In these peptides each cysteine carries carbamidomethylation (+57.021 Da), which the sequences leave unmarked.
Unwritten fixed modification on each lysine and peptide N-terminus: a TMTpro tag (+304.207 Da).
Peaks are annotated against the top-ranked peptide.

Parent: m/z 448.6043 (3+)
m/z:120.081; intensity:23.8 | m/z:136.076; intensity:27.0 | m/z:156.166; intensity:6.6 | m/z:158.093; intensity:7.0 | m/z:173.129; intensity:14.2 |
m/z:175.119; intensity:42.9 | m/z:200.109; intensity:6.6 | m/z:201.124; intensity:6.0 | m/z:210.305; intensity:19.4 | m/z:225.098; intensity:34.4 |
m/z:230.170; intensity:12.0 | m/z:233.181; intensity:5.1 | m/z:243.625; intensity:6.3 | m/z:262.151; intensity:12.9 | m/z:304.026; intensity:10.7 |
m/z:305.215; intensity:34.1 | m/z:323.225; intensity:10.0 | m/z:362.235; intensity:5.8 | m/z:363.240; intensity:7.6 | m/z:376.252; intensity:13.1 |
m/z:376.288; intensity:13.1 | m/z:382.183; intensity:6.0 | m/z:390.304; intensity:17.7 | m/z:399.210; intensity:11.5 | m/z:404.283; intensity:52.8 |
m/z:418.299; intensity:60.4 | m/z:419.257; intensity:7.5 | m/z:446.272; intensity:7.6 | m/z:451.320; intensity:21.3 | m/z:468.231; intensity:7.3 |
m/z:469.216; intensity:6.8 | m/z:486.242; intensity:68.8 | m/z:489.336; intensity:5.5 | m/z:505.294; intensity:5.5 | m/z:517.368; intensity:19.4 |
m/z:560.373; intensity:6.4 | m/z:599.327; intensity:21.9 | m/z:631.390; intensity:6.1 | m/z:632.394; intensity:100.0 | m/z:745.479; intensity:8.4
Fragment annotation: {"175.119": "y1", "262.151": "y2", "399.210": "y3", "200.109": "y3++", "486.242": "y4", "243.625": "y4++", "599.327": "y5", "404.283": "b1", "517.368": "b2", "632.394": "b3", "745.479": "b4", "158.093": "y1-NH3", "382.183": "y3-NH3", "468.231": "y4-H2O", "469.216": "y4-NH3", "376.288": "a1", "173.129": "internal-IS-CO", "201.124": "internal-IS", "225.098": "internal-SH", "305.215": "cleaved tag"}
Putative peptide: VLDIISHSR
How sure: 0.99
PTMs: only the fixed ones; Molecular formula: C53[13C]7H103N15[15N]2O17; Calculated mass: 1342.7893 Da; Precursor error: +1.3 ppm; Cleavages seen: 8 of 8; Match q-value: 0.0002; Protein: Large ribosomal subunit protein mL37 (Mrpl37, Q6AXT0); Protein positions: 154-162; Protein's organism: Rattus norvegicus; Measured neutral mass: 1342.791 Da; Order taken from the database: none

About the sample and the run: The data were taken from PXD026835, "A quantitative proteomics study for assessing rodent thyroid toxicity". The sample was taken from Rattus norvegicus. Sample details: strain: Wistar (RjHan:WI), male; material: liver; fraction: 1. Proteolysis was carried out with trypsin. Instrument: Q Exactive HF (fragmentation by HCD).